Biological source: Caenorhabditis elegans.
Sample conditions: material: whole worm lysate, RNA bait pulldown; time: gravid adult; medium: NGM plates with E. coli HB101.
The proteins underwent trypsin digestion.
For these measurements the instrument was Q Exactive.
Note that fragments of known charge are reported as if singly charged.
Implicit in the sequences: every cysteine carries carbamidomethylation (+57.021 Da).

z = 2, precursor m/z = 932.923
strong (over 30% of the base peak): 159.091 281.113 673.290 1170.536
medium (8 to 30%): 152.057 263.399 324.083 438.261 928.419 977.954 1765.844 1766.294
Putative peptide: DLSHGYPSAIEWVEFD
Certainty: 90%
Theoretical neutral mass: 1863.8315 Da; Matched intensity: 75%; Cleavages seen: 4 of 15; Species: Caenorhabditis elegans; Cleavage: one end was not made by the enzyme; Order taken from the database: D1-Y6, P7-A9, I10-E11, W12-E14, F15-D16
Marked peaks: 159.091 W immonium, 281.113 y2, 673.290 b6, 928.419 b9, 1170.536 b11